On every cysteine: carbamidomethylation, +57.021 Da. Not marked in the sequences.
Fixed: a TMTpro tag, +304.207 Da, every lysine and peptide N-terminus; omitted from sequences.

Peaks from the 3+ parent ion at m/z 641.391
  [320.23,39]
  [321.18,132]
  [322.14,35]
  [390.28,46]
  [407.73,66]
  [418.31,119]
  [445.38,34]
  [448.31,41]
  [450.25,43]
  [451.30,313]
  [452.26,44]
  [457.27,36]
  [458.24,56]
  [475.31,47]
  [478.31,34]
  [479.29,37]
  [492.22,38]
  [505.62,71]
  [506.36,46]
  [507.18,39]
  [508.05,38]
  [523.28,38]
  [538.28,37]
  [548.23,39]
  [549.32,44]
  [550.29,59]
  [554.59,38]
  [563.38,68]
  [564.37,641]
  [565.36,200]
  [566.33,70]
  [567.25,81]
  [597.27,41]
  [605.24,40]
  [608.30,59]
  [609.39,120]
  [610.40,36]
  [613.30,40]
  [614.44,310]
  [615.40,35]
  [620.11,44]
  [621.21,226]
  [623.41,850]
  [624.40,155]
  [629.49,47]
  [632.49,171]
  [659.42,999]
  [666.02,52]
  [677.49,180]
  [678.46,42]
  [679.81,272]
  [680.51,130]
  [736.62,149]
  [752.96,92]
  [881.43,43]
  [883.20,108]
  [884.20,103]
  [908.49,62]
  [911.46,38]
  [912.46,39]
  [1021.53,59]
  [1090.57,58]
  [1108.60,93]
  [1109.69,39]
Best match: IPYTELSHIIK (almost certain, 99%)
Modified residues: only the fixed ones | Elemental formula: C78[13C]14H150N16[15N]4O23 | Protein match: Histone acetyltransferase KAT2A (KAT2A, Q92830) | Protein's organism: Homo sapiens | Measured neutral mass: 1921.151 Da | Residues whose order the peaks leave open: P2-E5
Fragment assignments: 407.73 [y4++]; 418.31 [b1]; 451.30 [y1]; 452.26 [y1 M+1]; 564.37 [y2]; 565.36 [y2 M+1]; 659.42 [y3-H2O]; 677.49 [y3]; 679.81 [b9++]; 736.62 [b10++]; 752.96 [y10++]; 908.49 [b5]; 1021.53 [b6]; 1090.57 [b7-H2O]; 1108.60 [b7]; 1109.69 [b7 M+1]

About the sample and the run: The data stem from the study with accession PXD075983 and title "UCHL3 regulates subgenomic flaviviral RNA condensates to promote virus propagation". Derived from Homo sapiens. Sample conditions: strain: HEK293; material: streptavidin pulldown of cell lysate; extract: biotinylated proteins (BASU proximity labelling, streptavidin enrichment); mixed conditions: ZIKV sfRNA-BoxB or control RNA motif, Zika virus or mock infection. The protease used was trypsin. Fragmentation was carried out by CID, with Q Exactive HF as the instrument. Low-resolution MS/MS; allow 0.5 m/z on fragment masses.